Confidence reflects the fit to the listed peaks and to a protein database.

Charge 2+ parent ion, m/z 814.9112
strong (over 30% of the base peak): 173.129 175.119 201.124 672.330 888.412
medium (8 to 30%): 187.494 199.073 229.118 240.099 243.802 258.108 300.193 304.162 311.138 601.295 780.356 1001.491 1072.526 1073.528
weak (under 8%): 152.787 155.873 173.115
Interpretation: SLVEQALTDAPAEER
Probability correct: 99%
Other possibilities: none in contention
Modified residues: none; Intensity explained: 84%; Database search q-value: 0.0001; Protein: SEH-associated protein 4 (MMYC01_207909, A0A175VZ32); Protein's organism: Madurella mycetomatis
Fragment matches: a2+ = 173.129; y1+ = 175.119; b2+ = 201.124; internal VE = 229.118; internal EQ-H2O = 240.099; internal EQ = 258.108; b3+ = 300.193; y2+ = 304.162; y5+ = 601.295; y6+ = 672.330; y8+ = 888.412; y9+ = 1001.491; y10+ = 1072.526; y10+ iso1 = 1073.528

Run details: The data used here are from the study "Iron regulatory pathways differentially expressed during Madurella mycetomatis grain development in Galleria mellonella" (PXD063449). Species of origin: Madurella mycetomatis. Sample details: strain: MM55; material: mycelia; treatment: iron limitation; time: 7 days; medium: iron-deplete yeast nitrogen base with glucose and glutamine, pH 6.5; extract: SDS lysate, FASP tryptic digest. Digestion enzyme: trypsin. These are HCD spectra acquired on Q Exactive.